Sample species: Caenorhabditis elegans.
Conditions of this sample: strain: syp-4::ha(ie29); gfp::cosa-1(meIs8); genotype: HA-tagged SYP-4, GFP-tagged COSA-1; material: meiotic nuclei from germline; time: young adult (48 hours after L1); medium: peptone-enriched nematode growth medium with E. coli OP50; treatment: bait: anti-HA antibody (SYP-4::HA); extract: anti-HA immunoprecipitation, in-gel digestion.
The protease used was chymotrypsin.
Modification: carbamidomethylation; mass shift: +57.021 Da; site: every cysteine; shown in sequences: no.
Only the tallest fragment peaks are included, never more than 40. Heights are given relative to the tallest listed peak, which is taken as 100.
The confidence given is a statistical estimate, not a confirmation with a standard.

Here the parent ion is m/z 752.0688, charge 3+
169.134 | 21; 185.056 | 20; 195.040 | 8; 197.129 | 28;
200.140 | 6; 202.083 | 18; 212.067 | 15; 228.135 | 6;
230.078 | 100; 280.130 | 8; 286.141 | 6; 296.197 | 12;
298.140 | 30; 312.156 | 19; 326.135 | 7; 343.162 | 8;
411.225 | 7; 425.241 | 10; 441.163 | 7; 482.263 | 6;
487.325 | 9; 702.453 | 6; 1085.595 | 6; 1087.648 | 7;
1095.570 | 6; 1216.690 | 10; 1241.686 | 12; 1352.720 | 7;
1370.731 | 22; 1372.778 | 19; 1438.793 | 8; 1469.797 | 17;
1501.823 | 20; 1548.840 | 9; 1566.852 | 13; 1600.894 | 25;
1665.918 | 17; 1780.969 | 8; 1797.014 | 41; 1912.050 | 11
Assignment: DNIDPVVEGVEKQESKKQVL
Assignment confidence: 99%
Mass error: -0.3 ppm
Explained intensity: 69%
Bonds covered: 10 of 19
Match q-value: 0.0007
Source protein: F-ATPase gamma subunit (CELE_Y69A2AR.18, Q95XJ0)
Location: 78-97
Taxon: Caenorhabditis elegans
Peaks accounted for: 169.134 -> int PV-CO; 197.129 -> int PV; 200.140 -> int NI-CO; 202.083 -> a2; 212.067 -> b2-H2O; 228.135 -> int NI; 230.078 -> b2; 286.141 -> int VEG; 296.197 -> int PVV; 312.156 -> int DPV; 326.135 -> b3-NH3; 343.162 -> b3; 411.225 -> int DPVV; 425.241 -> int IDPV; 441.163 -> b4-NH3; 482.263 -> int PVVEG; 487.325 -> y4; 702.453 -> y6; 1087.648 -> y9; 1216.690 -> y10; 1372.778 -> y12; 1501.823 -> y13; 1600.894 -> y14; 1797.014 -> y16; 1912.050 -> y17